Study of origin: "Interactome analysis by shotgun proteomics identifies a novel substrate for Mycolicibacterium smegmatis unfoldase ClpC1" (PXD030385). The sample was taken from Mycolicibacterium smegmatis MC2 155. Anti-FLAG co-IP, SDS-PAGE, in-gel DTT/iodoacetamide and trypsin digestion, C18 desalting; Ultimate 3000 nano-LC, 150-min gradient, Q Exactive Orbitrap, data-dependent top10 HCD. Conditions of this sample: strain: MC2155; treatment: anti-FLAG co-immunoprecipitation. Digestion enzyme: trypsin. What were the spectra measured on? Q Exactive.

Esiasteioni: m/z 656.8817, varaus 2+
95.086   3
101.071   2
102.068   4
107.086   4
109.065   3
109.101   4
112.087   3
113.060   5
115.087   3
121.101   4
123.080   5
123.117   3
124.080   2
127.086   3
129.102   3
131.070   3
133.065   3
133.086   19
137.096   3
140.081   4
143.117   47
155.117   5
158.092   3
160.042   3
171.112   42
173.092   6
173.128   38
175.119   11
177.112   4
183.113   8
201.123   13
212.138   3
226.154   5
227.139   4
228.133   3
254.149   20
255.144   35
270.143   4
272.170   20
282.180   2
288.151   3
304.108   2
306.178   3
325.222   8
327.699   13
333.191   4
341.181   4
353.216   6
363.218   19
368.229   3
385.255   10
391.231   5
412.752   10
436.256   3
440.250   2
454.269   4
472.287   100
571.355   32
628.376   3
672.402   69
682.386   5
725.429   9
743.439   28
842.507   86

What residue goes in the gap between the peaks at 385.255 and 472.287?
The peaks are 87.032 apart, matching serine (S) with residue mass 87.032.

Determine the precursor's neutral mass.
Evaluating 2 × (m/z − 1.00728) gives 1311.749 Da.

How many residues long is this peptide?
12 residues.

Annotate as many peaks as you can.
y1 +R at 175.12 | y2 +P at 272.17 | y3 +L at 385.26 | y4 +S at 472.29 | y5 +V at 571.36 | y6 +T at 672.40 | y7 +A at 743.44 | y8 +V at 842.51 | b2 +LN at 228.13 | y1-NH3 at 158.09 | y2-NH3 at 255.14 | y3-NH3 at 368.23 | y6-H2O 2+ at 327.70 | y7-H2O at 725.43 | y7-H2O 2+ at 363.22 | y8-H2O 2+ at 412.75 | internal VA-CO at 143.12 | internal VA at 171.11 | internal AT at 173.09 | internal TV-CO at 173.13 | internal TV-H2O at 183.11 | internal TV at 201.12 | imm R-NH3 at 112.09

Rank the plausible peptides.
1) LNSRVATVSLPR - high